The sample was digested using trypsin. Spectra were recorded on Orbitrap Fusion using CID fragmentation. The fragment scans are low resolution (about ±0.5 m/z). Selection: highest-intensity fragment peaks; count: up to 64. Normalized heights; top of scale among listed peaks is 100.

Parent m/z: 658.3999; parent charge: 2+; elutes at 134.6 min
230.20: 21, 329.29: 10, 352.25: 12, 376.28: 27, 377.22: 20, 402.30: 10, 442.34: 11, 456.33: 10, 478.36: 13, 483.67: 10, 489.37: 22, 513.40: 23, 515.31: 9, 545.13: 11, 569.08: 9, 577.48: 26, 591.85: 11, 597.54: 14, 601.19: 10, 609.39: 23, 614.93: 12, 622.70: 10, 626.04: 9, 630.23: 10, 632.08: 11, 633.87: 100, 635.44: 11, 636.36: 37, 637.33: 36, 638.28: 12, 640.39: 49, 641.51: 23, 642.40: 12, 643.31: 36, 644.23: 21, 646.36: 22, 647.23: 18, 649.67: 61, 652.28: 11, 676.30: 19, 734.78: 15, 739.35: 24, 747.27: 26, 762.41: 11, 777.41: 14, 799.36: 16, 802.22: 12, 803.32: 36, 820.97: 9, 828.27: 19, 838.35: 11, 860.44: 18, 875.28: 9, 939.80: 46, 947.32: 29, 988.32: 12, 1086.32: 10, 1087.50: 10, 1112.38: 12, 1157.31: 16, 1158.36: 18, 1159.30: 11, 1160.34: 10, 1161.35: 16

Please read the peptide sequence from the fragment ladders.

Precursor record: m/z 658.3999 | charge 2+ | neutral mass 1314.785 Da.

y ladder from the C-terminus, baseline water + proton = 19.018:
y(n) 456.33: +437.31 = an unassigned stretch
y(n) 569.08: +112.75 = L/I
y(n) 640.39: +71.31 = A
y(n) 739.35: +98.96 = V
y(n) 838.35: +99.00 = V
y(n) 939.80: +101.45 = T
Difference between MH+ and the last y ion: 375.99 = F with the terminal +229.16

Start at 1.007 (a proton) and follow the b series from the N-terminus:
b2 478.36: +477.35 = a gap that could be F + T, or M(+15.99) + T, after taking off the terminal +229.16
b4 676.30: +197.94 = a gap that could be P + T, or V + V
b5 747.27: +70.97 = A
b6 860.44: +113.17 = L/I
b7 947.32: +86.88 = S
Last b ion to whole peptide (MH+, less water): 350.46 = an unassigned stretch

Together the steps give [TMT6plex]-FTVVALS[350.46], with each open stretch written as its mass. Leu and Ile weigh the same, so both are written L.

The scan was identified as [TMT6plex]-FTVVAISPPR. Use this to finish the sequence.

PPR weighs 350.207, for the gap of 350.46.
Whole peptide: calculated 1314.786 Da, measured 1314.785.

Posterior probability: 0.99
Interpreted peaks:
456.33  y4
478.36  b2
569.08  y5
640.39  y6
641.51  y6 iso1
649.67  precursor-H2O++
676.30  b4
739.35  y7
747.27  b5
838.35  y8
860.44  b6
939.80  y9
947.32  b7